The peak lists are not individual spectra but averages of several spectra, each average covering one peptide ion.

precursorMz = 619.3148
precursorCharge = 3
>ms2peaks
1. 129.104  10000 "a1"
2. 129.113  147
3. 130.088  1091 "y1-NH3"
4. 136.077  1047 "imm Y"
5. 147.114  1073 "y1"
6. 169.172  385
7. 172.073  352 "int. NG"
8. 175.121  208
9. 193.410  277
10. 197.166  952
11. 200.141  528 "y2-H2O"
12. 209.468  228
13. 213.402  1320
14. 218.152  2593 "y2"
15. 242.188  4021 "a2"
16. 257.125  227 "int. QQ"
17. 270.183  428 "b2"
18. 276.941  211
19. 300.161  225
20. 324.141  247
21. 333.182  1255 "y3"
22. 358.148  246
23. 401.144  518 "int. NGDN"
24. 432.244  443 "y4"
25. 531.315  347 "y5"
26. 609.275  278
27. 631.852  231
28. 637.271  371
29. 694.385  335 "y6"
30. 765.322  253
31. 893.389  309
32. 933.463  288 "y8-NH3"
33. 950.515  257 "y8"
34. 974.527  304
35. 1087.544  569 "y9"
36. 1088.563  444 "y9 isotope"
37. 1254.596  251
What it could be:
  (+57.02)-VINGDNVHQQYVVDAK: 0.99
Elemental formula: C80H126N24O27
Calculated mass: 1854.9224 Da
Explained intensity: 80%
Backbone bonds with an ion: 9 of 15
Source protein: UDP-N-acetyl-D-mannosamine dehydrogenase (wecC, P27829)
Location: 401-416
Protein's organism: Escherichia coli
Order taken from the database: V1-I2, N3-V7

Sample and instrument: Sample origin: Escherichia coli. The data were collected using HCD fragmentation.